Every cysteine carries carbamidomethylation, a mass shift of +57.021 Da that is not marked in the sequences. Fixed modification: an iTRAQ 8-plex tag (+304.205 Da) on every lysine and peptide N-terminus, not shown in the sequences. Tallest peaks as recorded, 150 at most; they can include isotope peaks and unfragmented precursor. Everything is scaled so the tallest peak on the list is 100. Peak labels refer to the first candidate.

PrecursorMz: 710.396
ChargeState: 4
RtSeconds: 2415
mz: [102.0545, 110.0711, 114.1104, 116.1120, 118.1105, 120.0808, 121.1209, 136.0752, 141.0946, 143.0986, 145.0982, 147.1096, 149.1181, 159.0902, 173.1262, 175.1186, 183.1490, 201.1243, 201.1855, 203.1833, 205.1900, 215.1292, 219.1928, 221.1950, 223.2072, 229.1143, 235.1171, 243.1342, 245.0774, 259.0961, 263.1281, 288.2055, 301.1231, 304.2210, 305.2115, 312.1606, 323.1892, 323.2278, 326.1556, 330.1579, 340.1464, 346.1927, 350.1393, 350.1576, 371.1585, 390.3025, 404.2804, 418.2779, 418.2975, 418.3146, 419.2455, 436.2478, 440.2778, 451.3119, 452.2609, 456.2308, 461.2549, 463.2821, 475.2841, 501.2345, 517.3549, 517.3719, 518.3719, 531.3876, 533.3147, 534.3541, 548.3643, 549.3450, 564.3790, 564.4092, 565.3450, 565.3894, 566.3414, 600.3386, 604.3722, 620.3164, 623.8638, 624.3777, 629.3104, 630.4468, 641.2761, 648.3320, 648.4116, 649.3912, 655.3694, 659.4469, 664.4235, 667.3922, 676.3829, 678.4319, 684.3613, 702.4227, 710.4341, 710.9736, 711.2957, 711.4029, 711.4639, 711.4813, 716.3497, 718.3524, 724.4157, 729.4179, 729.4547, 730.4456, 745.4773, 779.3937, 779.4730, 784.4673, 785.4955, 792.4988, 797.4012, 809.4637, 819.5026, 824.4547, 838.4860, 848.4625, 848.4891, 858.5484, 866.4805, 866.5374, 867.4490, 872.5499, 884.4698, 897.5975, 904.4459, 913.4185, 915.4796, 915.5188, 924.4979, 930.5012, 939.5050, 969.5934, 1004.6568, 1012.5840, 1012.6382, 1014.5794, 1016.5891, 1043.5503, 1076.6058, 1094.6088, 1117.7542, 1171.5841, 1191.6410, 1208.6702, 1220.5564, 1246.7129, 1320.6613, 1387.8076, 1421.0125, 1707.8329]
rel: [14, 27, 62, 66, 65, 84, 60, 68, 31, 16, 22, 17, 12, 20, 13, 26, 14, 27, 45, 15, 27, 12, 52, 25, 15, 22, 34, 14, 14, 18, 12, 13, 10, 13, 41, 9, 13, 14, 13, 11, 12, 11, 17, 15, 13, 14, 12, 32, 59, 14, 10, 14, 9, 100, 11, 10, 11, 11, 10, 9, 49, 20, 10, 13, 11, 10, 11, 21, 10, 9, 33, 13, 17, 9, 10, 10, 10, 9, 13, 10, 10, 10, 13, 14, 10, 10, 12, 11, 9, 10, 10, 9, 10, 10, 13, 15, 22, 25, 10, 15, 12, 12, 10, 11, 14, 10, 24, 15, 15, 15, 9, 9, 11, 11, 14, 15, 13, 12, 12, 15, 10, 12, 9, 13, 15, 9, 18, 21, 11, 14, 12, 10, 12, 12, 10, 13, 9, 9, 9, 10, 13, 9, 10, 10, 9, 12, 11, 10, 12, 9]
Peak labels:
* 102.05 = Imm-E
* 110.07 = Imm-H
* 114.11 = reporter
* 116.11 = reporter
* 118.11 = reporter
* 121.12 = reporter
* 136.08 = Imm-Y
* 305.21 = whole tag
* 390.30 = a1
* 418.30 = b1
* 451.31 = y1
* 517.37 = b2
* 518.37 = b2+i
* 564.41 = y2
* 623.86 = y8^2
* 664.42 = b3
* 779.47 = b4
* 848.49 = b5-18
* 866.48 = b5
* 930.50 = y14^2
* 1012.58 = y6
* 1076.61 = b7-18
* 1094.61 = b7
* 1191.64 = b8-17
* 1208.67 = b8
* 1246.71 = y8
Ranking:
#1 IVFDSIDNLEAAPHDIGYIK (prob. 90%)
Molecular formula: C116[13C]14H204N30[15N]2O38
Calculated mass: 2837.5425 Da
Explained intensity: 29%
Cleavages seen: 12 of 19
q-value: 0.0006
Species: Felis catus
Measured neutral mass: 2837.555 Da

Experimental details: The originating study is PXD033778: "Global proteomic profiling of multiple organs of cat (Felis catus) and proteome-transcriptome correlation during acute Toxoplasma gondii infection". Species of origin: Felis catus. Sample conditions: time: 7 days post-infection. Cleavage enzyme: trypsin. The measurements were made on TripleTOF 5600.